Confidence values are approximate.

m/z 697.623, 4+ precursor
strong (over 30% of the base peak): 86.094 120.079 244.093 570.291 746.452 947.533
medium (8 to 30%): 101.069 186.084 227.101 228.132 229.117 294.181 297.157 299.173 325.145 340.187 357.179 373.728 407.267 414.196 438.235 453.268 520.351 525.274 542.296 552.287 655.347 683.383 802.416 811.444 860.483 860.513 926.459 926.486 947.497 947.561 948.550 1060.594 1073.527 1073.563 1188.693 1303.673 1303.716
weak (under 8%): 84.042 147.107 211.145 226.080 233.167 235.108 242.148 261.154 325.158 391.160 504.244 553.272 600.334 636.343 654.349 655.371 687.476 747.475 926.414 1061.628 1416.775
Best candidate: LDQGGVIQDFINALDQLSNPELLFK - 0.99
Mods: none; Monoisotopic mass: 2786.4491 Da; Protein: DNA-dependent protein kinase catalytic subunit (PRKDC, P78527); Location: 3562-3586; Order not fixed by the main ion series: L1-D2, G5-V6, I11-A13, D15-Q16, P20-E21, F24-K25
Annotation: 294.181 y2 +FK; 407.267 y3 +L; 520.351 y4 +L; 746.452 y6 +PE; 373.728 y6^2+; 860.483 y7 +N; 947.533 y8 +S; 1060.594 y9 +L; 1303.673 y11 +DQ; 1416.775 y12 +L; 229.117 b2 +LD; 357.179 b3 +Q; 414.196 b4 +G; 570.291 b6 +GV; 683.383 b7 +I; 811.444 b8 +Q; 926.459 b9 +D; 1073.527 b10 +F; 552.287 b6-H2O; 553.272 b6-NH3; 542.296 a6; 227.101 internal PE; 244.093 internal DQ; 299.173 internal INA; 340.187 internal PEL; 391.160 internal QDF; 453.268 internal PELL; 504.244 internal IQDF; 86.094 immonium L/I; 120.079 immonium F

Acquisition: Sampled organism(s): Homo sapiens. Experimental condition: material: induced pluripotent stem cells; strain: 32R1-P32. Enzyme used for proteolysis: trypsin. Note that the instrument was TripleTOF 5600.